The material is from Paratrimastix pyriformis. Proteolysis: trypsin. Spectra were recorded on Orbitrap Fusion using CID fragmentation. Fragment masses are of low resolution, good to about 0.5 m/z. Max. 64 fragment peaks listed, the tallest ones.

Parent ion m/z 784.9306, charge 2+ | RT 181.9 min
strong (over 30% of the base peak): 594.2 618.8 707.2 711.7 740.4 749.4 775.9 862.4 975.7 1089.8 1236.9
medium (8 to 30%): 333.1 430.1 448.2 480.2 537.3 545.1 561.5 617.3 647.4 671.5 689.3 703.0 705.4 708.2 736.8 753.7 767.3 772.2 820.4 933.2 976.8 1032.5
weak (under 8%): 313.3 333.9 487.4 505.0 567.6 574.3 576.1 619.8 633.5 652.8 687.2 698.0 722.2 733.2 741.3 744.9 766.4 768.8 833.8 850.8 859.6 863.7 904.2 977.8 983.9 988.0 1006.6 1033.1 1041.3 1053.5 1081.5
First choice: (+229.16)-SFVSVILGGFGEGA
Match confidence: confident, 99%
PTMs: a TMT 6/10/11-plex tag on the N-terminus | Molecular formula: C70[13C]4H114N15[15N]O21 | Calculated mass: 1567.8449 Da | Intensity explained: 55% | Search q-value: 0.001 | Protein match: NAD(P) transhydrogenase, mitochondrial (PAPYR_8461, B0F474) | Position in protein: 299-312 | Measured neutral mass: 1567.847 Da | Specificity: one end was not made by the enzyme
Fragment annotation: 333.1: y(4), 480.2: y(5), 537.3: y(6), 576.1: y(7)-H2O, 594.2: y(7), 689.3: y(8)-H2O, 707.2: y(8), 708.2: y(8) iso1, 749.4: b(5), 775.9: parent-H2O^2+, 820.4: y(9), 862.4: b(6), 975.7: b(7), 976.8: b(7) iso1, 1006.6: y(11), 1032.5: b(8), 1089.8: b(9), 1236.9: b(10)